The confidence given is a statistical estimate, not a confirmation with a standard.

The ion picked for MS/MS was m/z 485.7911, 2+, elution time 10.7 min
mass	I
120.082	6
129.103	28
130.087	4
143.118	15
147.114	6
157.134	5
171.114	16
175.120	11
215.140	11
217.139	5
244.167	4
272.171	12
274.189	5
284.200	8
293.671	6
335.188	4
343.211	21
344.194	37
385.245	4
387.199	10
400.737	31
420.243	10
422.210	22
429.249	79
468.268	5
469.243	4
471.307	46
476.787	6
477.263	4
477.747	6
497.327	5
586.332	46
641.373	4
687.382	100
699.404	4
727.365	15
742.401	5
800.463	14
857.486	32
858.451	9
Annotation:
  687.382 y6
  429.249 y8++
  471.307 y4
  586.332 y5
  344.194 y6++
  857.486 y8
  400.737 y7++
  343.211 y3
  171.114 b2
  143.118 a2
  800.463 y7
  272.171 y2
  175.120 y1
  215.140 int(IT)
  420.243 y8-H2O++
  284.200 b3
  476.787 precursor-H2O++
  293.671 y5++
  335.188 y6-H2O++
  699.404 b7
  385.245 b4
ID: LGITDKAPR
Est. probability: 99%
Modified residues: none | Calculated mass: 969.5607 Da | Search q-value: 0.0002 | Protein: Histidine kinase (C3Y92_09280, A0A4P6HJL6) | Protein positions: 218-226 | Precursor neutral mass: 969.568 Da | Residues the ladder does not order: none

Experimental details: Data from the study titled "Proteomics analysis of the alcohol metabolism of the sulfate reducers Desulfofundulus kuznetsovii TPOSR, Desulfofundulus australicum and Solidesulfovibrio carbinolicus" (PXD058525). The sample: material: cells; genotype: wild type; treatment: electron donor: ethanol; dose: 20 mM; medium: sulfate basal medium with cobalt and vitamin B12; time: mid-exponential phase. Protein cleavage by trypsin. The instrument in this experiment was Orbitrap Exploris 480; ions were fragmented by HCD.